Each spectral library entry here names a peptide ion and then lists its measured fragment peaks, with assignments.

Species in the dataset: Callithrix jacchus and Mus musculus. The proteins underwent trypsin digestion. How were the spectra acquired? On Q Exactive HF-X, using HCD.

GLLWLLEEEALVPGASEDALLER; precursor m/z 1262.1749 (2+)
175.119 35 y1
284.196 27 b3
300.170 21 internal LW
413.253 21 internal LLW
470.274 39 b4
555.364 25 a5
583.358 55 b5
601.366 100 y5
685.333 18
696.443 40 b6
712.402 23
716.393 18 y6
784.418 18
825.485 32 b7
841.440 21
855.443 21
932.464 25 y8
954.521 33 b8
968.529 19
970.484 19
984.497 24
1041.524 38
1060.524 30 y10
1083.568 41 b9
1136.593 18 b10-H2O
1139.571 22 y11-H2O
1140.561 32
1154.606 103 b10
1157.576 999 y11
1253.677 17
1256.646 194 y12
1267.692 30 b11
1369.728 94 y13
1440.766 71 y14
1569.810 39 y15
1698.848 36 y16
1827.899 38 y17
1828.880 23
1940.989 25 y18
1941.968 21
ID confidence: 99%

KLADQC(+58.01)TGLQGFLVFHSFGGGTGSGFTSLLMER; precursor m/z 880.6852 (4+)
272.172 74
304.163 127 y2
390.131 91
428.252 115 b4
435.201 452 y3
542.219 82
548.285 649 y4
560.325 73
587.285 79 b11²⁺
661.372 392 y5
682.425 238
748.401 780 y6
829.495 317
830.510 104
838.775 154
849.450 999 y7
875.390 219 b8
942.581 212
943.600 85
988.473 231 b9
996.517 282 y8
1026.008 72 b18²⁺
1035.517 78 y9-H2O
1053.538 362 y9
1055.500 70
1111.536 106 b21²⁺
1116.538 114 b10
1140.565 170 y10
1162.562 93
1173.555 138 b11
1190.580 89 b23²⁺
1197.595 151 y11
1202.575 79
1207.596 89
1209.745 296
1253.599 99 b25-H2O²⁺
1262.601 157 b25²⁺
1320.634 120 b12
1433.710 71 b13
1532.779 80 b14
ID confidence: 99%